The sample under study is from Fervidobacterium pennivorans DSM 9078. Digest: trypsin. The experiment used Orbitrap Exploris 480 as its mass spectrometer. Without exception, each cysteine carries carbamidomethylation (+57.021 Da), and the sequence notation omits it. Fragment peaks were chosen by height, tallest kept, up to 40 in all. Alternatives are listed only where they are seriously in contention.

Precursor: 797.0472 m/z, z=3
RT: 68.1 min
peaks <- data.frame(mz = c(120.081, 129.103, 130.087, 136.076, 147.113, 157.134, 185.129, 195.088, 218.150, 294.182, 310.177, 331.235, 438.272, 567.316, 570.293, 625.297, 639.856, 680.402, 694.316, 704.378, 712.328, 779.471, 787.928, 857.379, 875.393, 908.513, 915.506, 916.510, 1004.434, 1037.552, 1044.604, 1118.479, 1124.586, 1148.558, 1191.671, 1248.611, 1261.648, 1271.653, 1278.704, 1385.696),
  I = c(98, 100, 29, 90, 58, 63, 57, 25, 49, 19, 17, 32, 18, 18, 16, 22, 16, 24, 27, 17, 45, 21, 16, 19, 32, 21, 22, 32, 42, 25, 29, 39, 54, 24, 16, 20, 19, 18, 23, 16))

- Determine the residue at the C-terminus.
  Lysine, i.e. K.

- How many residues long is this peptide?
  The peptide is 20 residues long.

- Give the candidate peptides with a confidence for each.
  HGITSESYENFSEEVLEKYK, 99%

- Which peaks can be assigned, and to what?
  m/z 129.103: y1-H2O
m/z 120.081: imm. F
m/z 136.076: imm. Y
m/z 147.113: y1
m/z 1124.586: y9
m/z 712.328: b7
m/z 1004.434: b9
m/z 1118.479: b10
m/z 875.393: b8
m/z 130.087: y1-NH3
m/z 694.316: b7-H2O
m/z 195.088: b2
m/z 1037.552: y8
m/z 680.402: y5
m/z 625.297: b6
m/z 908.513: y7
m/z 779.471: y6
m/z 857.379: b8-H2O
m/z 438.272: y3
m/z 1271.653: y10
m/z 567.316: y4
m/z 310.177: y2
m/z 1385.696: y11

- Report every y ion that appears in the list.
  y1, y2, y3, y4, y5, y6, y7, y8, y9, y10 and y11.